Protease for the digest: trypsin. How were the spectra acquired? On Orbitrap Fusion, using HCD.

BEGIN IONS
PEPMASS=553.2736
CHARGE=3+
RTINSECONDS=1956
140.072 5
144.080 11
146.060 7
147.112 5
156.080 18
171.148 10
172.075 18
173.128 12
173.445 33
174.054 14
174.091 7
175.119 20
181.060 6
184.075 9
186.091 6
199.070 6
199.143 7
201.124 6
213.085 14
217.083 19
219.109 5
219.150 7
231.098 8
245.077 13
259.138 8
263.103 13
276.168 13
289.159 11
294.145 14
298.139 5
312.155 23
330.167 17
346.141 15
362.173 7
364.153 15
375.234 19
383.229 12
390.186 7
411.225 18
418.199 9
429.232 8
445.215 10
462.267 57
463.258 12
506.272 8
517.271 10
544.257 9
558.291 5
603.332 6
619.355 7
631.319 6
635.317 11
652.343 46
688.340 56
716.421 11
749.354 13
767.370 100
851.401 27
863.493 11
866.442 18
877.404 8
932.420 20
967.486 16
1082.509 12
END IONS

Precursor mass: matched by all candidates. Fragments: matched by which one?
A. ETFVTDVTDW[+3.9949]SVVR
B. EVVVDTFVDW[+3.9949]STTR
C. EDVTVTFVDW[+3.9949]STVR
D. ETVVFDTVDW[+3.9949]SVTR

D = ETVVFDTVDW[+3.9949]SVTR.

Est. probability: 90%
Labelled peaks:
* 171.148 = internal-VV-CO
* 173.128 = internal-TV-CO
* 175.119 = y1
* 199.070 = internal-DT-H2O
* 199.143 = internal-VV
* 201.124 = internal-TV
* 213.085 = b2-H2O
* 217.083 = internal-DT
* 231.098 = b2
* 259.138 = y2-NH3
* 263.103 = internal-FD
* 276.168 = y2
* 312.155 = b3-H2O
* 330.167 = b3
* 346.141 = internal-FDT-H2O
* 362.173 = internal-VFD
* 364.153 = internal-FDT
* 375.234 = y3
* 411.225 = b4-H2O
* 429.232 = b4
* 462.267 = y4
* 558.291 = b5-H2O
* 635.317 = y5-NH3
* 652.343 = y5
* 749.354 = y6-H2O
* 767.370 = y6
* 866.442 = y7
* 967.486 = y8
* 1082.509 = y9